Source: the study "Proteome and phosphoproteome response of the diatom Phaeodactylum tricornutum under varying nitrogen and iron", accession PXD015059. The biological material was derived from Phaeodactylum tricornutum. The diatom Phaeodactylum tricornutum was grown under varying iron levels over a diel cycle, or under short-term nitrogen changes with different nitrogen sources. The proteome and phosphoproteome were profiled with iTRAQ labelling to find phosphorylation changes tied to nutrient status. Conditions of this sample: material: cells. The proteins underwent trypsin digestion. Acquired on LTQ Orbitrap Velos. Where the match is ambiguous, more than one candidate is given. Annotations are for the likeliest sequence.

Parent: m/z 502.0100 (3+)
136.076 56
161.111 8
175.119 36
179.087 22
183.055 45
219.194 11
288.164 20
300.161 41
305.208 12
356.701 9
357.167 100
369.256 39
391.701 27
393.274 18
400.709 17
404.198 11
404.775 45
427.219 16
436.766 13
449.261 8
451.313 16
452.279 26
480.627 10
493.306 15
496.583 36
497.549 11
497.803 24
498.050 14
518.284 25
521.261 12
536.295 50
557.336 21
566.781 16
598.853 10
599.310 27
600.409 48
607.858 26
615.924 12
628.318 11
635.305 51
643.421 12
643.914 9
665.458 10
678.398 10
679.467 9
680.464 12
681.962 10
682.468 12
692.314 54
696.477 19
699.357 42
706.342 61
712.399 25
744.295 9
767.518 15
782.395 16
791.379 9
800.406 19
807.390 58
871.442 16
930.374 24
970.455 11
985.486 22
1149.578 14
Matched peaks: 175.119 [y1] | 696.477 [y6] | 767.518 [y7] | 369.256 [b1(2+)] | 404.775 [b2(2+)] | 615.924 [b6(2+)] | 665.458 [b7(2+)]
Sequences that fit:
1) [+304.2054]-K[+304.2054]APLLVVR: probable
Modifications: an iTRAQ 8-plex tag on the N-terminus and an iTRAQ 8-plex tag on K1; Chemical formula: C56[13C]14H126N18[15N]2O15; Calculated monoisotopic mass: 1503.0122 Da; Mass error: -2.7 ppm; Matched intensity: 12%; Bond coverage: 4 of 7; Species: Phaeodactylum tricornutum